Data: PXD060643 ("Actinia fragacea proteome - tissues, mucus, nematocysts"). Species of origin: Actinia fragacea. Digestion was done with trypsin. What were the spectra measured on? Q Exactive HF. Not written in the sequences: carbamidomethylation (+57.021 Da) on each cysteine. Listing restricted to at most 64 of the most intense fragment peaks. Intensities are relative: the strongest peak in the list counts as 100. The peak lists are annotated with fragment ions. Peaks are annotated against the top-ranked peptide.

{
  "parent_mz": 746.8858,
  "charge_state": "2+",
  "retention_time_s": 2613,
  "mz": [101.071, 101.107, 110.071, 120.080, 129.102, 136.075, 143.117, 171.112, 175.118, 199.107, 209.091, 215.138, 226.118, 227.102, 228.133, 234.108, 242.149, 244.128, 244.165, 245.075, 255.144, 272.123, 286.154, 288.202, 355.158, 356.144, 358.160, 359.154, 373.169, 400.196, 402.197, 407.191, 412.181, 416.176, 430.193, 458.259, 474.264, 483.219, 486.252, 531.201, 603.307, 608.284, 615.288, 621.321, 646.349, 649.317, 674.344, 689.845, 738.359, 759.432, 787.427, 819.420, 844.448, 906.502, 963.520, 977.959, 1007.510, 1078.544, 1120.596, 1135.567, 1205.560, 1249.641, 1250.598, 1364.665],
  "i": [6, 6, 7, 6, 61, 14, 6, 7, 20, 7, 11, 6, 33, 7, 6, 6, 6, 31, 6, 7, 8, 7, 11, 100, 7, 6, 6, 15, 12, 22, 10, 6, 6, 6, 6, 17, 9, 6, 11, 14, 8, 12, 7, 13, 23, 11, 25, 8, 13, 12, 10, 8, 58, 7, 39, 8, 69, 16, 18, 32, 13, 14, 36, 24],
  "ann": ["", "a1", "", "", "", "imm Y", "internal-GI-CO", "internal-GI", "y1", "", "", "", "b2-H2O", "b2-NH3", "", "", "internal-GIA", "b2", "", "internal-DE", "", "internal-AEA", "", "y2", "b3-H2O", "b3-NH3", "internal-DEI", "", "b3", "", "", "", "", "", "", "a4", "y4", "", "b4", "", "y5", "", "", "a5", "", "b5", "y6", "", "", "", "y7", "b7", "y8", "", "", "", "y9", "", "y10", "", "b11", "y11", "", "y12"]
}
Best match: KDEIYGIAEADLR
Posterior probability: 99%
Elemental formula: C65H105N17O23
Share of listed intensity explained: 57%
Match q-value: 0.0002
Observed mass: 1491.757 Da
Stretches of unproven order: A10-D11